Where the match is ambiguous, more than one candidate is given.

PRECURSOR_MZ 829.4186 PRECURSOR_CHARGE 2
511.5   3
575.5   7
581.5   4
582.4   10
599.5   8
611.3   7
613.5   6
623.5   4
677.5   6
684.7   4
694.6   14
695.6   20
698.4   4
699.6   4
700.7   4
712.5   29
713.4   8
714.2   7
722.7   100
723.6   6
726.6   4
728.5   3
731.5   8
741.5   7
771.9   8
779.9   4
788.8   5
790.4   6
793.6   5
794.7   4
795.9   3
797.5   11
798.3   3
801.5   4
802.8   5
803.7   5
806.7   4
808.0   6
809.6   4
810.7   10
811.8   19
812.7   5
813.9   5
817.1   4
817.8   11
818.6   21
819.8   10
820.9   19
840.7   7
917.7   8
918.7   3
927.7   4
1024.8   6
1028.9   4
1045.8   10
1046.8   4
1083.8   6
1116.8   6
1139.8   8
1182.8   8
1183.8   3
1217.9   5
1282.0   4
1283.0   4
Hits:
* VDPETAQVSGVVVDDK: confident
Modifications: none; Formula: C70H116N18O28; Precursor mass error: +1.2 ppm; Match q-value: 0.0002; Precursor neutral mass: 1656.823 Da
What each peak is: 575.5 y5 | 613.5 b6 | 722.7 y14++ | 731.5 y7 | 741.5 b7 | 818.6 y8 | 820.9 precursor-H2O++ | 840.7 b8 | 917.7 y9 | 918.7 y9 isotope | 927.7 b9 | 1045.8 y10 | 1046.8 y10 isotope | 1083.8 b11 | 1116.8 y11 | 1182.8 b12 | 1183.8 b12 isotope | 1217.9 y12 | 1282.0 b13 | 1283.0 b13 isotope

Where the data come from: The sample was obtained from Selaginella moellendorffii. Sample details: run type: fraction series; material: green tissue; extract: native protein extract, size exclusion chromatography; fraction: SEC fraction 23. Protease used: trypsin. Recorded on Orbitrap Fusion Lumos. The fragment scans are low resolution (about ±0.5 m/z).